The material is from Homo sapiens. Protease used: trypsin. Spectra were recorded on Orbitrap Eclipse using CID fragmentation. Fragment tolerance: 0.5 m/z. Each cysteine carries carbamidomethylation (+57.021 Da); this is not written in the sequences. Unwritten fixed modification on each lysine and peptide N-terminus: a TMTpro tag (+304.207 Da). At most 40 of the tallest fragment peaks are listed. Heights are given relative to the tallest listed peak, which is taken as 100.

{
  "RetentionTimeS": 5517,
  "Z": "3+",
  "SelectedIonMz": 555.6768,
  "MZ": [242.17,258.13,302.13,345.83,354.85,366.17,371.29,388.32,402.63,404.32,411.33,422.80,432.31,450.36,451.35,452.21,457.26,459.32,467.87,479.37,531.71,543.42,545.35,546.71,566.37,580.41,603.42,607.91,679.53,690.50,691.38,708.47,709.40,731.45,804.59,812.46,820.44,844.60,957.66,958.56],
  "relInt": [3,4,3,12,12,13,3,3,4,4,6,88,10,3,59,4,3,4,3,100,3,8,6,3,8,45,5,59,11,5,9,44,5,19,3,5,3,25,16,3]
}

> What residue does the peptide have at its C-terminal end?
That is lysine (K).

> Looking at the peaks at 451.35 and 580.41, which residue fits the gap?
Here the gap is 129.06, a match for glutamate (E) with its residue mass of 129.04.

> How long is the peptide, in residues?
The peptide has 9 residues.

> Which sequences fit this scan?
NAIQLLQEK (confidence 99%)

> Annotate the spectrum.
451.35: y1 | 580.41: y2 | 708.47: y3 | 354.85: y3++ | 411.33: y4++ | 467.87: y5++ | 603.42: b3 | 731.45: b4 | 366.17: b4++ | 844.60: b5 | 422.80: b5++ | 957.66: b6 | 479.37: b6++ | 543.42: b7++ | 607.91: b8++ | 690.50: y3-H2O | 691.38: y3-NH3 | 452.21: y1 M+1 | 709.40: y3 M+1 | 958.56: b6 M+1